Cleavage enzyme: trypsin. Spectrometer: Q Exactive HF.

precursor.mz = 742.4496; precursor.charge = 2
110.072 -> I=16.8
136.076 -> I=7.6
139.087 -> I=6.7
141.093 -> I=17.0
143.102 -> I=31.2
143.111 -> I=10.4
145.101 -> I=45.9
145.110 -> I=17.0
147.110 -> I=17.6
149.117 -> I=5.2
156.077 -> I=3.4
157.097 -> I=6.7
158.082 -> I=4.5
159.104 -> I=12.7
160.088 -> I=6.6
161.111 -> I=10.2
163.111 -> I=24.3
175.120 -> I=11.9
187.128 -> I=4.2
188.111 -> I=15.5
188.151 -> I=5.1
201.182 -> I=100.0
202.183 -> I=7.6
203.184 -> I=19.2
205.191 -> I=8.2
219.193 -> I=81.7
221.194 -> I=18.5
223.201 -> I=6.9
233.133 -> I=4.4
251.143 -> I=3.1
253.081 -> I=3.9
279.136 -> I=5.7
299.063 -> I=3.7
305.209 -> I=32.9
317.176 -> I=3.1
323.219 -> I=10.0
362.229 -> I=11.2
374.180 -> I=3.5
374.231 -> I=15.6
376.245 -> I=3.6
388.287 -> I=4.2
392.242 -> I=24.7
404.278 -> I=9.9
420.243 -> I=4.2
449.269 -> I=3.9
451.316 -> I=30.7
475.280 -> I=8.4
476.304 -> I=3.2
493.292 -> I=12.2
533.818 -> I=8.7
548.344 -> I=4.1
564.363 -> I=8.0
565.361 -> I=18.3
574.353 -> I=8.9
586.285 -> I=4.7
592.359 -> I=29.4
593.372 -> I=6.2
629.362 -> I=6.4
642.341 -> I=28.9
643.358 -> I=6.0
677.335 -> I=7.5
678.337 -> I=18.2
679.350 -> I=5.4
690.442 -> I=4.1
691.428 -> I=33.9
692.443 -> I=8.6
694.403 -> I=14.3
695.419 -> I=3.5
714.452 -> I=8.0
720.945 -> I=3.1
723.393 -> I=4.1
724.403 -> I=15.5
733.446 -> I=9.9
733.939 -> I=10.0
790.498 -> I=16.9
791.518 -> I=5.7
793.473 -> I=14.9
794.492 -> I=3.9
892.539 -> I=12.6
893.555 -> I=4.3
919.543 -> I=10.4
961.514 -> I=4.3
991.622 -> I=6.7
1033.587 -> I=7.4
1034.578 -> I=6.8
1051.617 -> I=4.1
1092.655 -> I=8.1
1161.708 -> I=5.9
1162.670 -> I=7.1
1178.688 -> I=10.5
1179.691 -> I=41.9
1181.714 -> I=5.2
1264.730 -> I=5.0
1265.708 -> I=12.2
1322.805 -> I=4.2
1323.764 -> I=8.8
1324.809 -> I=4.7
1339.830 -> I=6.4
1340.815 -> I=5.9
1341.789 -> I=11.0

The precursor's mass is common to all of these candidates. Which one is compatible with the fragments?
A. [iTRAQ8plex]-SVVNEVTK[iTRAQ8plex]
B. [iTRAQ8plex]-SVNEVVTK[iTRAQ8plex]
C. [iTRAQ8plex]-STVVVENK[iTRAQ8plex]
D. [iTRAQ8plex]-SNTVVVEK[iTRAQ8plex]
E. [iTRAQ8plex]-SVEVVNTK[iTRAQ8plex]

Option C. Matched b and y ions: 4 for A, 4 for B, 13 for C, 4 for D and 4 for E.

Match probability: 0.99
Identified fragments: 392.242 b1 | 451.316 y1 | 475.280 b2-H2O | 493.292 b2 | 564.363 a3 | 565.361 y2 | 574.353 b3-H2O | 592.359 b3 | 691.428 b4 | 694.403 y3 | 733.446 prec-H2O^2 | 733.939 prec-NH3^2 | 790.498 b5 | 793.473 y4 | 892.539 y5 | 919.543 b6 | 1033.587 b7 | 1092.655 y7